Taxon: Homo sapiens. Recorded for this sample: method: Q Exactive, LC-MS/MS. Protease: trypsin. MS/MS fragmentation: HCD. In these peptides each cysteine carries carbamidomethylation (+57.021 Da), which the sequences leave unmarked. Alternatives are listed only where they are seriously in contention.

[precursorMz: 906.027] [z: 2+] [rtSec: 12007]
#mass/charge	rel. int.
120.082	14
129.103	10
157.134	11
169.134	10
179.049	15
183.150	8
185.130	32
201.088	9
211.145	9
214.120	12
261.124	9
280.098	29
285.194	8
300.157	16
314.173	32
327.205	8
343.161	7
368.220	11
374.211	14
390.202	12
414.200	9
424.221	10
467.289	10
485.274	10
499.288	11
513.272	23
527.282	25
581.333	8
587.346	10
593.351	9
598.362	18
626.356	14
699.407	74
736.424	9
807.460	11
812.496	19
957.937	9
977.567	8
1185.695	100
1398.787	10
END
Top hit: IAEVGGVPYLLPLVNQ[Deamidated]K, probability 0.75; else IAEVGGVPYLLPLVN[Deamidated]QK, probability 0.20
Protein: Ester hydrolase C11orf54 (C11orf54, Q9H0W9) | Organism: Homo sapiens | Observed mass: 1810.039 Da
Marked peaks (best match): 129.103 = y(1)-H2O, 157.134 = a(2), 183.150 = int LP-CO, 185.130 = b(2), 201.088 = int AE, 211.145 = int LP, 214.120 = int VN, 261.124 = int PY, 300.157 = int AEV, 314.173 = b(3), 327.205 = int LVN, 343.161 = int VNQ[Deamidated], 374.211 = int PYL, 390.202 = y(3), 499.288 = a(6), 527.282 = b(6), 593.351 = y(10) 2+, 598.362 = a(7), 626.356 = b(7), 699.407 = y(6), 812.496 = y(7), 1185.695 = y(10)